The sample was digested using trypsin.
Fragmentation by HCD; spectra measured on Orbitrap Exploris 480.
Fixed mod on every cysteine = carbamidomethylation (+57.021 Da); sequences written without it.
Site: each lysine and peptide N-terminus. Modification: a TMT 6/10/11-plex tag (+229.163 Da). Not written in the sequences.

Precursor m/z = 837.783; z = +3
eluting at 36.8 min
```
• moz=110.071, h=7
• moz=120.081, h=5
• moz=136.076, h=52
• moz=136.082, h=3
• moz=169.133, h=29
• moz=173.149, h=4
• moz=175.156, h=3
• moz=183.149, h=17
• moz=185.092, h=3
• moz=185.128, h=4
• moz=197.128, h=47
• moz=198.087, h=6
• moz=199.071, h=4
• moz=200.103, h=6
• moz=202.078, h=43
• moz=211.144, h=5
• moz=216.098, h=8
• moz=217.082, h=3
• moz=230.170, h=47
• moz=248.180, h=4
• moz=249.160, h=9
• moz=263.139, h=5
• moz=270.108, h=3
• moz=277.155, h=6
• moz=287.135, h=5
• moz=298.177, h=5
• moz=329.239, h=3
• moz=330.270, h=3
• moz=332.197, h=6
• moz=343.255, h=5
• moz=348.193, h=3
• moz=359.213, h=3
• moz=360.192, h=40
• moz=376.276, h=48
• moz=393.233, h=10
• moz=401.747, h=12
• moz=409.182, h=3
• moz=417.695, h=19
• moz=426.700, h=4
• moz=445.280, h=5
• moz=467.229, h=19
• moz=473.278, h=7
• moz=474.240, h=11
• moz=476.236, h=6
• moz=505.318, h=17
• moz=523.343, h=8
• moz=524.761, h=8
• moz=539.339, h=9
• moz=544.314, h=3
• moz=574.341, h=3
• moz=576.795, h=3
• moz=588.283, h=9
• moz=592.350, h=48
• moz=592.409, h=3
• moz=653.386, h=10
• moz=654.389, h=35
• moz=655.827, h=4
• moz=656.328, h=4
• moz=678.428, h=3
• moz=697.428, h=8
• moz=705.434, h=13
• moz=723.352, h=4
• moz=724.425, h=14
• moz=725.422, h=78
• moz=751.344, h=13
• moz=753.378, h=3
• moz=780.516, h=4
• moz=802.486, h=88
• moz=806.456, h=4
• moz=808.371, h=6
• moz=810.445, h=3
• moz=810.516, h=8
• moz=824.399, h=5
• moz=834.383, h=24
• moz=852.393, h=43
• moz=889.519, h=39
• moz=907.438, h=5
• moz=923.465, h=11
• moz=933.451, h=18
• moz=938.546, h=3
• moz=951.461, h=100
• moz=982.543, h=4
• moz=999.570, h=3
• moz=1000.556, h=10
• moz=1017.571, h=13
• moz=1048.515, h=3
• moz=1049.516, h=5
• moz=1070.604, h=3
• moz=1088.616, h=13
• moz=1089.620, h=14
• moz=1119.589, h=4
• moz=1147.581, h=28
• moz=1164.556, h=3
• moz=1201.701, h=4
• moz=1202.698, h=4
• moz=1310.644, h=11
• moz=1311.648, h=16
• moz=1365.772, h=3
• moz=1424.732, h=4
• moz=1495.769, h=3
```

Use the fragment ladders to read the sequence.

In neutral form, the 3+ precursor at m/z 837.783 has a mass of 2510.327 Da.

y series from the C-terminal end, starting value H2O + H+ (19.018):
y1 376.276: +357.258 = K(+229.16)
y2 505.318: +129.042 = E
y3 592.350: +87.032 = S
y4 705.434: +113.084 = L/I
y5 802.486: +97.052 = P
y6 889.519: +87.033 = S
y7 1017.571: +128.052 = Q
y8 1088.616: +71.045 = A
y9 1201.701: +113.085 = L/I
What is left from the last y ion to MH+: 1309.63 = a gap (residues unknown)

In the b series, reading runs from the N-terminus and begins at a proton (1.007):
b1 359.213: +358.206 = E with the terminal +229.16
b2 474.240: +115.027 = possibly D
b3 588.283: +114.043 = N
b4 751.344: +163.061 = Y
b5 852.393: +101.049 = T
b6 951.461: +99.068 = V
b7 1048.515: +97.054 = P
b8 1147.581: +99.066 = V
b9 1310.644: +163.063 = Y

These steps get as far as E<115.027>NYTVPVYLAQSPLSEK, leaving the gaps open. L stands for leucine or isoleucine, which have the same mass.

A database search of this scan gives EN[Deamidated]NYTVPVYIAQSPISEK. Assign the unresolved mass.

115.027: N[Deamidated], 115.027 by calculation
Calculated mass 2510.331 Da; observed 2510.327 Da.

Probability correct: 95%
Assignments:
b6+	951.461
y5+	802.486
imm(Y)	136.076
y3+	592.350
y1+	376.276
internal VP	197.128
whole tag	230.170
b5+	852.393
internal PVY	360.192
y6+	889.519
internal VP-CO	169.133
b8+	1147.581
b5-H2O+	834.383
b6-H2O+	933.451
y2+	505.318
internal PI-CO	183.149
b9+ isotope	1311.648
y8+ isotope	1089.620
y7+	1017.571
y8+	1088.616
y4+	705.434
b4+	751.344
y5++	401.747
a6+	923.465
b9+	1310.644
b2+	474.240
y5-NH3++	393.233
y7-NH3+	1000.556
b3+	588.283
internal YI-CO	249.160
internal QS	216.098
internal PVYI	473.278
internal AQ	200.103
internal YI	277.155
internal QS-H2O	198.087
internal PI	211.144
internal VY	263.139
internal AQS	287.135
a5+	824.399
internal TVP	298.177
a8+	1119.589
y9+ isotope	1202.698
a4+	723.352
internal SE-H2O	199.071
internal IA	185.128
y9+	1201.701
internal SP	185.092
b7+	1048.515
b1+	359.213
internal PVYIA	544.314
internal YIA	348.193
y8-H2O+	1070.604
y3-H2O+	574.341
internal SE	217.082
y7-H2O+	999.570